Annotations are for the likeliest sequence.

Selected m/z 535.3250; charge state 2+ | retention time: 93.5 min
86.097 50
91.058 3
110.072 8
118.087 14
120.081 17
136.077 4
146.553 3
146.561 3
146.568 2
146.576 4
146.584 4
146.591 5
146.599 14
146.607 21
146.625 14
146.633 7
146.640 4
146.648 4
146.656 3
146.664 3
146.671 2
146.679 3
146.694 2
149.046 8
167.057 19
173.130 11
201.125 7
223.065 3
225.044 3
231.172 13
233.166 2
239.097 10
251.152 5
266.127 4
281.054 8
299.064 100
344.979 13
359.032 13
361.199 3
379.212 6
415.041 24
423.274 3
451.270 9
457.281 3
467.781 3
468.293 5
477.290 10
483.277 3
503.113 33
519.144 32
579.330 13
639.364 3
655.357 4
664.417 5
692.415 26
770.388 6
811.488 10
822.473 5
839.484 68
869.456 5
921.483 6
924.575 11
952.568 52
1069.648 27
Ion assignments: imm. L/I (86.097), imm. H (110.072), y1 (118.087), imm. F (120.081), a2 (173.130), b2 (201.125), y2 (231.172), int. LHQ (379.212), a4 (423.274), b4 (451.270), b8-18^2 (467.781), b5 (579.330), a6 (664.417), b6 (692.415), a7 (811.488), b7 (839.484), a8 (924.575), b8 (952.568), p (1069.648)
Proposed peptide: SILHQLFIV
Est. probability: 0.99
Mods: none
Calculated monoisotopic mass: 1068.6332 Da
Mass error: +2.1 ppm
Protein match: DCC-interacting protein 13-alpha (APPL1, Q9UKG1)
Position in protein: 496-504
Precursor neutral mass: 1068.635 Da

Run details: The sample was obtained from Homo sapiens. HLA-I complexes from SK-N-MC/HLA-A*02:01 cells were immunoprecipitated (bb7.2 then w6/32) and acid-eluted. Peptides were fractionated on monolithic C18 RP-HPLC into pools, then analysed label-free on an Orbitrap Fusion. Sample details: run type: fraction series; strain: SK-N-MC expressing HLA-A*02:01; material: cells; health: Ewing sarcoma; treatment: untreated; extract: HLA class I peptides (bb7.2 immunoprecipitation); fraction: 3. The experiment did not involve protease digestion of the sample. These spectra were measured on Orbitrap Fusion.